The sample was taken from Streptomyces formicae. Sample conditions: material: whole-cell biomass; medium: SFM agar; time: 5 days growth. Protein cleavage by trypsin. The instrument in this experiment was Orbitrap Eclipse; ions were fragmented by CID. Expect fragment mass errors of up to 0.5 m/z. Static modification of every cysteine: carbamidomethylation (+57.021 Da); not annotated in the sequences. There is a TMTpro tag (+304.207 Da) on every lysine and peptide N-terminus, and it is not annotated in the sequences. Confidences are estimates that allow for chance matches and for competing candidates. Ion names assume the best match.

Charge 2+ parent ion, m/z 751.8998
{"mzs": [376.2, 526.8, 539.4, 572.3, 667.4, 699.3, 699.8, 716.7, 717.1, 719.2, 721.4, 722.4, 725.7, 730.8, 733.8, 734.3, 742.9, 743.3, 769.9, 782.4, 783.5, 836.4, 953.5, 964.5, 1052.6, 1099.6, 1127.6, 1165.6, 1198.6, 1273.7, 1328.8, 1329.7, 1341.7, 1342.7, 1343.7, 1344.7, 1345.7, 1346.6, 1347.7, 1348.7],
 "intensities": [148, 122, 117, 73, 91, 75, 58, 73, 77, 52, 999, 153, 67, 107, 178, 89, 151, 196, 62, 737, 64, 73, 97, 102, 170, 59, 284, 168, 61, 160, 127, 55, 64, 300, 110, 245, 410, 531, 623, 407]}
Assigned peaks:
ion	m/z
y(6)	721.4
y(7)	836.4
y(8)	964.5
y(9)	1127.6
b(1)	376.2
b(2)	539.4
b(3)	667.4
b(4)	782.4
b(6)	953.5
b(7)	1052.6
b(8)	1165.6
b(9)	1328.8
p-H2O 2+	742.9
y(6) M+1	722.4
b(4) M+1	783.5
b(9) M+1	1329.7
Candidate: AYQDGNVIYR
Probability: 99%
Chemical formula: C61[13C]7H104N16[15N]2O20 | Source protein: Putative restriction endonuclease domain-containing protein (KY5_3333c, A0A291Q9G7) | Location: 77-86 | Taxon: Streptomyces formicae | Precursor neutral mass: 1501.785 Da | Termini: one end was not made by the enzyme | Residues whose order the peaks leave open: G5-N6